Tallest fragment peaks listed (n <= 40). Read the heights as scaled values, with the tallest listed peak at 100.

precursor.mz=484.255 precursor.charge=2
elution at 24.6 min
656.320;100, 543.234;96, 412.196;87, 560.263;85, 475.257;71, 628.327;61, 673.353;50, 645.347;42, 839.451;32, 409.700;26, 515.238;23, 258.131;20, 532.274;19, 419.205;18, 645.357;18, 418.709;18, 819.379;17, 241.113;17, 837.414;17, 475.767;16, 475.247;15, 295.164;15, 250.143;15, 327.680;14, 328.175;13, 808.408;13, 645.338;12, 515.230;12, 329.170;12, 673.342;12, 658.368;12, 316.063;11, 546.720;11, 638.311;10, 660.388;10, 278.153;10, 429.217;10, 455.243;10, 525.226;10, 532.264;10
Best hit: QGSRMIYL, probable
Calculated monoisotopic mass: 966.4957 Da
Explained intensity: 54%
Bond coverage: 5 of 7
Source protein: MKIAA0218 protein (Tatdn2, Q571H2)
Protein's organism: Mus musculus
Measured neutral mass: 966.495 Da
Ions assigned: 295.164 = y2, 328.175 = b6-H2O^2, 409.700 = b7-H2O^2, 412.196 = b4-NH3, 418.709 = b7^2, 429.217 = b4, 475.247 = precursor-H2O^2, 532.264 = a5, 543.234 = b5-NH3, 560.263 = b5, 645.347 = a6, 656.320 = b6-NH3, 673.342 = b6, 819.379 = b7-NH3, 839.451 = y7

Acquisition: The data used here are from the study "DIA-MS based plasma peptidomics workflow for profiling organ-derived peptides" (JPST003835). organism=Mus musculus. Endogenous peptide extraction from mouse plasma (6 µL equivalent) and organs (400 µg equivalent); timsTOF HT LC-MS with DDA and DIA acquisition; some liver DDA runs compare precursor charge ranges 1-5 and 2-5. Conditions of this sample: material: plasma; extract: endogenous peptide extract. Keep in mind that nobody digested this sample with a protease before measuring it. Instrument = timsTOF HT.